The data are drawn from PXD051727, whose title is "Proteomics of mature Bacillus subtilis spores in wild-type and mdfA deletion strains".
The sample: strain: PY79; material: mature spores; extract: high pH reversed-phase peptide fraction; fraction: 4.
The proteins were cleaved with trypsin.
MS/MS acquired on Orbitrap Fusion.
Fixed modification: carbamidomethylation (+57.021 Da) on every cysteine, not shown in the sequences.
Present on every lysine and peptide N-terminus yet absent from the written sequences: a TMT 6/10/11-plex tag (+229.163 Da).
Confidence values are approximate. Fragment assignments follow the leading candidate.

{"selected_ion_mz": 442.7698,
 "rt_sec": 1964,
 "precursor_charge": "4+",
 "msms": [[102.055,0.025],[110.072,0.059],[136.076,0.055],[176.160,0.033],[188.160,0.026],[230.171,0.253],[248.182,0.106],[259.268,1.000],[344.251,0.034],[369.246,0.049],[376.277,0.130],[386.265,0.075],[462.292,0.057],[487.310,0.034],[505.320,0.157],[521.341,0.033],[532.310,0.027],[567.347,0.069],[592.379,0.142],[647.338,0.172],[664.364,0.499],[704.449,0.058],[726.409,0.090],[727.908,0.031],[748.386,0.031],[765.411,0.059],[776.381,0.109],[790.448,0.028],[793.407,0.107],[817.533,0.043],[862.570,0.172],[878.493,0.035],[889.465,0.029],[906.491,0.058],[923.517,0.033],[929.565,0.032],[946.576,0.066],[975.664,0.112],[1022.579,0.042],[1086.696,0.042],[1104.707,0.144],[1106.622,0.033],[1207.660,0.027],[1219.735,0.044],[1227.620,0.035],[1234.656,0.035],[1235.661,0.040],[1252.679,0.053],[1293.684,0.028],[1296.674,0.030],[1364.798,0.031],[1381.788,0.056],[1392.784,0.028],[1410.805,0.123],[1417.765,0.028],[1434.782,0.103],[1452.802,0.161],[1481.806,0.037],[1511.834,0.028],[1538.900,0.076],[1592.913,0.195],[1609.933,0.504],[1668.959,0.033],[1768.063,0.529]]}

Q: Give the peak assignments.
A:
ion	m/z
y1+ +K	376.277
y2+ +E	505.320
y4+ +LK	975.664
y5+ +E	1104.707
y6+ +D	1219.735
b3+ +RYD	664.364
b4+ +E	793.407
b5+ +L	906.491
b7+ +KE	1392.784
y2-H2O+	487.310
y5-H2O+	1086.696
y7-H2O+	1364.798
b2-NH3+	532.310
b3-NH3+	647.338
b4-NH3+	776.381
b5-NH3+	889.465
a2+	521.341
a4+	765.411
a5+	878.493
p+	1768.063
imm E	102.055
imm Y	136.076
intact tag	230.171

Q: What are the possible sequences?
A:
* RYDELKEK, probability 0.99

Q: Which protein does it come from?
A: 6-phosphogluconate dehydrogenase, NAD(+)-dependent, decarboxylating (gntZ, P12013), residues 110 to 117.

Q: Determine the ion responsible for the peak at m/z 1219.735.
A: Assignment for m/z 1219.735: y6+, i.e. the last 6 residues (DELKEK), charge 1+.

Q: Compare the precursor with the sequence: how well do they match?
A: Error +0.1 ppm vs. calculated m/z 442.7698.

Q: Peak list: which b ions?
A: b3, b4, b5 and b7.